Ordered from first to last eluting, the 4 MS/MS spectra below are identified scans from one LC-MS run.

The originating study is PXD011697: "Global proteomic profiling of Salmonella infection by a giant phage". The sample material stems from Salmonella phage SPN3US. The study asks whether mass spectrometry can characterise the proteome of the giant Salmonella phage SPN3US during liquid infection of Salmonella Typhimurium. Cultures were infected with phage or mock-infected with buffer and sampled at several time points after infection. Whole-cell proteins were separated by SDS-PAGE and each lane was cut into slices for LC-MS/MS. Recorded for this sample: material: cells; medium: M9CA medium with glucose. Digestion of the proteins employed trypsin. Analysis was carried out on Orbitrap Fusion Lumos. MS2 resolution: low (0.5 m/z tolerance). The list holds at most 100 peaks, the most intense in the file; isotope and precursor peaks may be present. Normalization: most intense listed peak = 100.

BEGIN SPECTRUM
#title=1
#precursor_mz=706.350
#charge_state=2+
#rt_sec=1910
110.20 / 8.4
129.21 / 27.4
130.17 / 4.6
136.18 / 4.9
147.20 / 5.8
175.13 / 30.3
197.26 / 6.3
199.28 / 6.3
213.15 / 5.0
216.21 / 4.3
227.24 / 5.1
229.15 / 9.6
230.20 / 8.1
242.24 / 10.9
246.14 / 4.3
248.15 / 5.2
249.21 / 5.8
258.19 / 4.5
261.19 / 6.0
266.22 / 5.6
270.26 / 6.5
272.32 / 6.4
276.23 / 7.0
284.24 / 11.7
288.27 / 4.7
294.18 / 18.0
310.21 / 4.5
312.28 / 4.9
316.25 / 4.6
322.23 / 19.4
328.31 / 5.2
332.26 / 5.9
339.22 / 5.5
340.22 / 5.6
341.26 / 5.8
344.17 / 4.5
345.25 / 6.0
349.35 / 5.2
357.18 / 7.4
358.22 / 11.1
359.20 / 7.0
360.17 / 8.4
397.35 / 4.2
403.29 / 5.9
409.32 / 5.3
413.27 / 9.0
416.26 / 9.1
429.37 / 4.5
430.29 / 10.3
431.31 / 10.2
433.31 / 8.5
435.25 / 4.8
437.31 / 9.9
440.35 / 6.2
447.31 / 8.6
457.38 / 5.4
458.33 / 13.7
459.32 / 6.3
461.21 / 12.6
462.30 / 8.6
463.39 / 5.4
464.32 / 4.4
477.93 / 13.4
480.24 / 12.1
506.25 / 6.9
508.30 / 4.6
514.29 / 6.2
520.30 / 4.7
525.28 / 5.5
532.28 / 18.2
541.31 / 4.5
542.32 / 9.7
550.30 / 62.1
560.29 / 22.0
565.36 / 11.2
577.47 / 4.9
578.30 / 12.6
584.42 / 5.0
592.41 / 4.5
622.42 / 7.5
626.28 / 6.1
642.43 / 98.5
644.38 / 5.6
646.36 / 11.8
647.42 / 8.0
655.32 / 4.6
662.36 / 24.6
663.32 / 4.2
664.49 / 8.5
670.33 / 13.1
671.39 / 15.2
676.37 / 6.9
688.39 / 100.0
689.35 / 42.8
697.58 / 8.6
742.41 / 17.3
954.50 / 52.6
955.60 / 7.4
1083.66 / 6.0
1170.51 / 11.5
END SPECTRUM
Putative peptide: KLSEPDSAGNTHR, 0.99
Peak annotations:
mz,ion
642.43,y(12) 2+
954.50,y(9)
175.13,y(1)
294.18,y(2)-H2O
742.41,y(7)
458.33,b(4)
477.93,y(9) 2+
670.33,b(6)
1170.51,y(11)
242.24,b(2)
430.29,a(4)
413.27,y(3)
697.58,prec-H2O 2+
110.20,imm. H
955.60,y(9) isotope
440.35,b(4)-H2O
584.42,y(5)
655.32,y(6)

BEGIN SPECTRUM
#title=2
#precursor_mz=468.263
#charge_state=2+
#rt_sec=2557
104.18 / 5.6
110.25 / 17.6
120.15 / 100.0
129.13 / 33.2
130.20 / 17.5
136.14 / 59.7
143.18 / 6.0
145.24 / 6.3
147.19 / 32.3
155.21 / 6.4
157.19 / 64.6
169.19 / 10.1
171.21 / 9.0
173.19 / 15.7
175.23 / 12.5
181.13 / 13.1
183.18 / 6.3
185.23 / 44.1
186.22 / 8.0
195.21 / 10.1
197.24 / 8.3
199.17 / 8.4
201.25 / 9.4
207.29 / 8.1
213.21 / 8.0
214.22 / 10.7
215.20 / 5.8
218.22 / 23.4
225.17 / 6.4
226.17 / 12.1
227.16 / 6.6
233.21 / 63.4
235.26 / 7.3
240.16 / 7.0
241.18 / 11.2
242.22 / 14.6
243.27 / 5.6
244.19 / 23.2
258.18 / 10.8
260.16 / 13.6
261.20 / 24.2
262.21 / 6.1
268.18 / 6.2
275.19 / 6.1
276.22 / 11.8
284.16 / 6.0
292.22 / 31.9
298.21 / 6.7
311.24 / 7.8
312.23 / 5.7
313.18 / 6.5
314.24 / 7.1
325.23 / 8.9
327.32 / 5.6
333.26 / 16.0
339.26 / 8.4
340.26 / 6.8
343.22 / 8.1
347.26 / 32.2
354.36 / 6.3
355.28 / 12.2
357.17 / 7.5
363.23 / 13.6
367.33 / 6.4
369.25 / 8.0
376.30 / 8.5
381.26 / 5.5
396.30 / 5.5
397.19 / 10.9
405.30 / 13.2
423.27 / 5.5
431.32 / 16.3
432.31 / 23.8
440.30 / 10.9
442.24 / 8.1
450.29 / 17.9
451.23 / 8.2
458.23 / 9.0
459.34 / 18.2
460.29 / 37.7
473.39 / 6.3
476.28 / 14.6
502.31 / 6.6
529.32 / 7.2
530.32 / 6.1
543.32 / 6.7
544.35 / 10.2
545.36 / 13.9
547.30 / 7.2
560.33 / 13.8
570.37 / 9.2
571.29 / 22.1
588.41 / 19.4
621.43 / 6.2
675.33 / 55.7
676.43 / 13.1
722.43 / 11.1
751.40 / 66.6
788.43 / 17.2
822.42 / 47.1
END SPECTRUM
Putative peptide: LAYQLAEK, 0.99
Peak annotations:
mz,ion
751.40,y(6)
157.19,a(2)
136.14,imm. Y
822.42,y(7)
185.23,b(2)
460.29,y(4)
129.13,y(1)-H2O
147.19,y(1)
347.26,y(3)
571.29,b(5)-H2O or y(5)-NH3
588.41,y(5)
476.28,b(4)
276.22,y(2)
258.18,y(2)-H2O
570.37,y(5)-H2O
458.23,b(4)-H2O
376.30,y(6) 2+

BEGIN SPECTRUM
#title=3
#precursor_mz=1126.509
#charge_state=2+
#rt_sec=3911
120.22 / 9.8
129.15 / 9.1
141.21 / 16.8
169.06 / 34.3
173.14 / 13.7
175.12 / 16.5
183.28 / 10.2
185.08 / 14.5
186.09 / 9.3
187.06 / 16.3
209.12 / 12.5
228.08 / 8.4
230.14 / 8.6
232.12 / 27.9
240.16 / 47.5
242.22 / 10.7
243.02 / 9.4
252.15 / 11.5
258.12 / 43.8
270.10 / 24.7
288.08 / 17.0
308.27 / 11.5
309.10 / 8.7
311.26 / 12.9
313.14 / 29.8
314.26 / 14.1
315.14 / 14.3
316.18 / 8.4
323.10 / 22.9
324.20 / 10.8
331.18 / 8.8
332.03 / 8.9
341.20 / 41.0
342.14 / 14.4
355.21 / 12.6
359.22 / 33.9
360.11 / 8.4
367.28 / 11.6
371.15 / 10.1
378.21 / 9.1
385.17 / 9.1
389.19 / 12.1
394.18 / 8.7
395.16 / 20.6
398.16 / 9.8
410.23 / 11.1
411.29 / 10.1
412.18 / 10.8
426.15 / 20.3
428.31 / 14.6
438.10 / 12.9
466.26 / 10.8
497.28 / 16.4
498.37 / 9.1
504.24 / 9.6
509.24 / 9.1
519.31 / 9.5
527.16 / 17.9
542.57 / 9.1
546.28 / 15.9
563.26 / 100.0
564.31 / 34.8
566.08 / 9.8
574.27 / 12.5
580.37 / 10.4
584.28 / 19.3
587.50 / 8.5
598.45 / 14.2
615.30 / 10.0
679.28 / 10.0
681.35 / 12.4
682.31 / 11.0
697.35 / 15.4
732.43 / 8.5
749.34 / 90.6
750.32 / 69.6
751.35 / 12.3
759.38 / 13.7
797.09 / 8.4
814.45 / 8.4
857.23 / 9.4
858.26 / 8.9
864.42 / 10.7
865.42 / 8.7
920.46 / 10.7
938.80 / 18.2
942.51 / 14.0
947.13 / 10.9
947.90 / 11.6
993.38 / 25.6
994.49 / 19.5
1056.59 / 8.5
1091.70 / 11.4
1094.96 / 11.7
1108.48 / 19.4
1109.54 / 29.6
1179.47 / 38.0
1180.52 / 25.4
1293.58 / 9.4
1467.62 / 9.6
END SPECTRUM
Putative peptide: ADATPAATSSSIADEDWPAYGR, 0.99
Peak annotations:
mz,ion
563.26,y(5)
749.34,y(6)
240.16,b(3)-H2O
258.12,b(3)
341.20,b(4)-H2O
1179.47,y(10)
564.31,y(5) isotope
169.06,b(2)-H2O
359.22,b(4)
232.12,y(2)
993.38,y(8)
1180.52,y(10) isotope
395.16,y(3)
994.49,y(8) isotope
1108.48,y(9)
527.16,b(6)
175.12,y(1)
187.06,b(2)
546.28,y(5)-NH3
438.10,b(5)-H2O
681.35,b(8)-H2O or y(12)-H2O 2+
466.26,y(4)
864.42,y(7)
509.24,b(6)-H2O
331.18,a(4)
230.14,a(3)
360.11,b(4) isotope

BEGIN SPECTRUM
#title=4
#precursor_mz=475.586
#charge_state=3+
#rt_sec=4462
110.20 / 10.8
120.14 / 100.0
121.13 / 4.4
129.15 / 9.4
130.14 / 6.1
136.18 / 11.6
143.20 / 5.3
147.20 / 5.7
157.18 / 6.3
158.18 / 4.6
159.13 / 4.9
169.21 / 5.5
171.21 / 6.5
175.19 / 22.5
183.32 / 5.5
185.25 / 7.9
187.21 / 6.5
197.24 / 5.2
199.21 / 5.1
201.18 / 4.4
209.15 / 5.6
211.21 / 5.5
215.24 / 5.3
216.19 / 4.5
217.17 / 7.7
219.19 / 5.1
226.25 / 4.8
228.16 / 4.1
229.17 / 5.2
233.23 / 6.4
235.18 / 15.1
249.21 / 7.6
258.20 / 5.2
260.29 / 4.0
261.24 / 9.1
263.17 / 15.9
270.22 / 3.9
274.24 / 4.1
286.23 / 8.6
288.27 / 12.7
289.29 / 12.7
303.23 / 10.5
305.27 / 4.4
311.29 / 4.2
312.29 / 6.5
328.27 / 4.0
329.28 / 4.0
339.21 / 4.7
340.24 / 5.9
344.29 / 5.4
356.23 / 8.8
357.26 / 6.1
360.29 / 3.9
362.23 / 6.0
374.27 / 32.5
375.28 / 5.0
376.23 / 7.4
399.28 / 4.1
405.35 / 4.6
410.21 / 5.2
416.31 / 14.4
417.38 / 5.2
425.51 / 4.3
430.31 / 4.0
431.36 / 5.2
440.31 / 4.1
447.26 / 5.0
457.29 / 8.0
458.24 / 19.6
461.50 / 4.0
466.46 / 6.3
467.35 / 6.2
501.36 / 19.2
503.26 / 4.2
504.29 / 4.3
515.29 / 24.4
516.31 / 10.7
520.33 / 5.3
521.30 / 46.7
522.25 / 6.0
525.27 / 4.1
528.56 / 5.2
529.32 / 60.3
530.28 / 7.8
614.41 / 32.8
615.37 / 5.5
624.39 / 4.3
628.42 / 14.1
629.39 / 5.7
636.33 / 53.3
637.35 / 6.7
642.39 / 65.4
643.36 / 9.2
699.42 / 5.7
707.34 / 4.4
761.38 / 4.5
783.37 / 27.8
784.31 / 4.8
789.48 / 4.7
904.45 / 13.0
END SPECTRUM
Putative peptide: RLMGALFDFAQR, 0.99
Protein match: Putative GCN5-related N-acetyltransferase (SPN3US_0104, G5DEJ7); Position in protein: 239-250
Peak annotations:
mz,ion
120.14,imm. F
642.39,b(6)
529.32,b(5)
636.33,y(5)
521.30,y(4)
374.27,y(3)
783.37,y(6)
175.19,y(1)
458.24,b(4)
501.36,a(5)
904.45,b(8)
303.23,y(2)
129.15,a(1)
643.36,b(6) isotope
261.24,y(4) 2+
356.23,y(3)-H2O
286.23,y(2)-NH3
530.28,b(5) isotope
637.35,y(5) isotope
522.25,y(4) isotope
375.28,y(3) isotope
784.31,y(6) isotope
789.48,b(7)
270.22,b(2)